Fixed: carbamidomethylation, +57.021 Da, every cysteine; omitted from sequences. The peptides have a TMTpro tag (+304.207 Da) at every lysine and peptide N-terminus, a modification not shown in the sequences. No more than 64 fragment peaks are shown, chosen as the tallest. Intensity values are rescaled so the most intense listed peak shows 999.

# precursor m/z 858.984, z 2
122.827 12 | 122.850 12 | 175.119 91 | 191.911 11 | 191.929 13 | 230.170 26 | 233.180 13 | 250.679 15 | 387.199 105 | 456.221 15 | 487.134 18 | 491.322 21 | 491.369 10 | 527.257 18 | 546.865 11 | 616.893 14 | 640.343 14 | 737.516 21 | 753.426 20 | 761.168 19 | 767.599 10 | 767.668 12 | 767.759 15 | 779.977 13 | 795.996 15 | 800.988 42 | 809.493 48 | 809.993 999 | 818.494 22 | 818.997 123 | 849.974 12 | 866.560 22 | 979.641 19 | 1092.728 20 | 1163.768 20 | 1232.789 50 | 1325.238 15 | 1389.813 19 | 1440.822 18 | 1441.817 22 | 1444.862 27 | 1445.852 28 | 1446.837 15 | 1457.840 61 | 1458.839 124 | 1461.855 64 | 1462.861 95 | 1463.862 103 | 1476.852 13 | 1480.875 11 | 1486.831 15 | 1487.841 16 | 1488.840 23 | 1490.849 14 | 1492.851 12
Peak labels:
y(1) 175.119
y(3) 387.199
b(1) 737.516
b(2) 866.560
b(3) 979.641
b(4) 1092.728
b(4)++ 546.865
b(5) 1163.768
y(4)-H3PO4 456.221
y(5)-H3PO4 527.257
y(6)-H3PO4 640.343
y(7)-H3PO4 753.426
b(6)-H3PO4 1232.789
b(6)-H3PO4++ 616.893
b(8)-H3PO4 1444.862
prec-H3PO4++ 809.993
prec-H2O++ 849.974
Hits: {"KEILAS[Phospho]PDR": "99%"}
Monoisotopic mass: 1715.9468 Da | Share of listed intensity explained: 57% | Cleavages seen: 7 of 8 | Taxon: Mus musculus | Precursor neutral mass: 1715.953 Da | Stretches of unproven order: P7-D8

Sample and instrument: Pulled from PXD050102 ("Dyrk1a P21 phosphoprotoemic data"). Sample from Mus musculus. Sample conditions: material: whole brain; time: postnatal day 21; extract: phosphopeptide immunoaffinity enrichment. The protease used was trypsin. Fragmentation was carried out by HCD, with Orbitrap Fusion as the instrument.